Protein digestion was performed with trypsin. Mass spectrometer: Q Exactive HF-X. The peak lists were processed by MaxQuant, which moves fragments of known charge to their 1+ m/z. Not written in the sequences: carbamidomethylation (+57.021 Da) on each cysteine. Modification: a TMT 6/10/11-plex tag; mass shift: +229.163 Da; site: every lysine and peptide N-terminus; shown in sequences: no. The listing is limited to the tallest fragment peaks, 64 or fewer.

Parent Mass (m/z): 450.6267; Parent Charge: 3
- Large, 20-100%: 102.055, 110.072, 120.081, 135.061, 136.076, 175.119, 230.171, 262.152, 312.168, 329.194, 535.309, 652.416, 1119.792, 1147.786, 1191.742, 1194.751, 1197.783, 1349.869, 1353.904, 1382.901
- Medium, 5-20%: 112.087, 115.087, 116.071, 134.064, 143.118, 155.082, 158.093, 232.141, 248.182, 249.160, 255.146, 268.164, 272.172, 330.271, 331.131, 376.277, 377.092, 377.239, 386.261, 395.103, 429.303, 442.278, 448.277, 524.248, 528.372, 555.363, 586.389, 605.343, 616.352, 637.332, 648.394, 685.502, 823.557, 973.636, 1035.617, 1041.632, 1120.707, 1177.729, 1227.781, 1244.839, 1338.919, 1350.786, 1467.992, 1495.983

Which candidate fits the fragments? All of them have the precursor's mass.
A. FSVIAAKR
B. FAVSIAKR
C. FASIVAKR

C (FASIVAKR). Number of matched b and y ions: 3 for A, 4 for B and 6 for C.

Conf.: 0.98
Peak annotations:
* 175.119 = y1 +R
* 973.636 = y7
* 377.239 = b1 +F
* 448.277 = b2 +A
* 535.309 = b3 +S
* 648.394 = b4 +I
* 158.093 = y1-17
* 586.389 = y3-17
* 1349.869 = precursor
* 112.087 = immonium R-17
* 120.081 = immonium F
* 230.171 = whole tag